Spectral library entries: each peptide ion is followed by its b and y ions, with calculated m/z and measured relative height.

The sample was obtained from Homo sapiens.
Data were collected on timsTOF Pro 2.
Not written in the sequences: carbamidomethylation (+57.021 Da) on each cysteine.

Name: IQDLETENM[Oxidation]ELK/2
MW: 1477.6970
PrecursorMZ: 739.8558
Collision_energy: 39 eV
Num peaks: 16
242.150 571 b2
357.177 809 b3
389.239 951 y3
470.261 989 b4
599.304 742 b5
650.318 866 y5
700.351 504 b6
779.360 352 y6
829.394 980 b7
880.408 580 y7
943.437 238 b8
1009.451 752 y8
1090.472 219 b9
1122.535 999 y9
1219.515 542 b10
1237.562 676 y10

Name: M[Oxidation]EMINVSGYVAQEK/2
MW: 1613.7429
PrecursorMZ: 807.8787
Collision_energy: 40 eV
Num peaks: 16
408.126 454 b3
475.251 626 y4
521.210 999 b4
574.320 818 y5
635.253 898 b5
734.321 757 b6
737.383 212 y6
794.404 676 y7
821.353 444 b7
881.436 545 y8
980.505 333 y9
1094.548 848 y10
1140.506 504 b10
1207.632 686 y11
1339.602 202 b12
1468.645 182 b13

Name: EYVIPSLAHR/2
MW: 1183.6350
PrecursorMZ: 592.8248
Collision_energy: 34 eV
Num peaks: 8
293.113 361 b2
383.215 114 y3
392.182 198 b3
505.266 326 b4
583.331 247 y5
680.384 999 y6
793.468 208 y7
892.536 247 y8

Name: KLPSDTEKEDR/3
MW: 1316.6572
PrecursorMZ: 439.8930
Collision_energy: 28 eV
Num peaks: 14
290.146 453 y2
419.188 395 y3
446.704 447 y7^2
490.220 679 y8^2
538.746 929 y9^2
541.298 354 b5
547.283 372 y4
595.288 511 y10^2
676.326 412 y5
771.388 447 b7
777.374 366 y6
892.401 546 y7
979.433 999 y8
1076.485 261 y9

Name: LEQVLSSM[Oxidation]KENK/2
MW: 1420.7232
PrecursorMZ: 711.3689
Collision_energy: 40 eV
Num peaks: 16
243.134 480 b2
371.193 999 b3
470.261 506 b4
518.293 736 y4
583.345 355 b5
665.329 348 y5
670.377 151 b6
752.361 460 y6
839.393 638 y7
904.444 388 b8
952.477 657 y8
1051.545 204 y9
1161.582 335 b10
1179.604 460 y10
1275.625 256 b11
1308.646 421 y11

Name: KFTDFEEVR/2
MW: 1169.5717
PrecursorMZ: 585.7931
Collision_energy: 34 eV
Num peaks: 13
274.187 415 y2
276.171 285 b2
377.218 235 b3
403.230 559 y3
492.245 390 b4
532.273 475 y4
639.314 160 b5
679.341 519 y5
794.368 430 y6
895.416 999 y7
897.399 135 b7
996.467 255 b8
1042.484 564 y8

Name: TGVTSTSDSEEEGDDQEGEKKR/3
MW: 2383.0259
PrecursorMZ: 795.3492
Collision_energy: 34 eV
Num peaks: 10
359.193 999 b4
446.225 633 b5
746.416 522 y6
874.474 566 y7
875.872 633 y15^2
919.388 977 y16^2
1013.428 699 y18^2
1063.951 733 y19^2
1113.486 621 y20^2
1141.996 788 y21^2

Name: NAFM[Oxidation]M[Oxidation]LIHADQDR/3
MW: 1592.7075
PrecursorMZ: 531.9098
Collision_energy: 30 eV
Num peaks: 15
333.156 403 b3
371.167 557 y6^2
418.204 312 y3
427.709 451 y7^2
484.251 250 y8^2
533.231 298 y4
557.769 692 y9^2
604.269 336 y5
627.227 259 b5
631.287 581 y10^2
704.821 572 y11^2
740.340 999 y12^2
741.327 451 y6
854.411 240 y7
967.496 202 y8